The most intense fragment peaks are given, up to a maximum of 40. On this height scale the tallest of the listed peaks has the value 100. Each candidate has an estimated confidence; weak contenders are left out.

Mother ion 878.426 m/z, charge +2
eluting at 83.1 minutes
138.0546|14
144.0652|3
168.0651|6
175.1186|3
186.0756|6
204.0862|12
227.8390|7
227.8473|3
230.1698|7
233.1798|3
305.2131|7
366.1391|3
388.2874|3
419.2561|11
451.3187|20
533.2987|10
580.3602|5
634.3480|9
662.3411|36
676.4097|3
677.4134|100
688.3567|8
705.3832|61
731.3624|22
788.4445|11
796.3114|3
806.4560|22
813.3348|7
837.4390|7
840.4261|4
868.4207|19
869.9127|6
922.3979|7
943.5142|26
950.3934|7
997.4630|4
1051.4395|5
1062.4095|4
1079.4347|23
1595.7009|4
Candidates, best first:
1. [TMTpro]-NNEC[Trioxidation]HEPEK[TMTpro]: 0.90
Mods: a TMTpro tag on the N-terminus, trioxidation on C4 and a TMTpro tag on K9
Share of listed intensity explained: 61%
Backbone bonds with an ion: 8 of 8
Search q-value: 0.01
Protein match: Zinc finger protein 655 (ZNF655, Q8N720)
Location: 128-136
Species: Homo sapiens
Precursor neutral mass: 1754.837 Da
Ion assignments:
* 305.2131 = tag ion
* 419.2561 = b_1
* 451.3187 = y_1
* 533.2987 = b_2
* 580.3602 = y_2
* 634.3480 = a_3
* 662.3411 = b_3
* 677.4134 = y_3
* 788.4445 = y_4-H2O
* 796.3114 = b_4-NH3
* 806.4560 = y_4
* 813.3348 = b_4
* 869.9127 = prec-NH3++
* 922.3979 = a_5
* 943.5142 = y_5
* 950.3934 = b_5
* 1051.4395 = a_6
* 1062.4095 = b_6-NH3
* 1079.4347 = b_6

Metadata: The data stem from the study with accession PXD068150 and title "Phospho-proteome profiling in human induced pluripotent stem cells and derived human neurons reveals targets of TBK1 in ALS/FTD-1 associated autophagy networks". The sample derives from Homo sapiens. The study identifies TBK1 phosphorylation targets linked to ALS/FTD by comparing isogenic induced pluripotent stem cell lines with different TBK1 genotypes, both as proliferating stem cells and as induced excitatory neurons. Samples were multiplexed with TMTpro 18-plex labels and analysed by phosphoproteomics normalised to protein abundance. Sample conditions: method: TMTpro 18-plex, Orbitrap HCD MS2. Digested with trypsin. Fragmentation technique: HCD.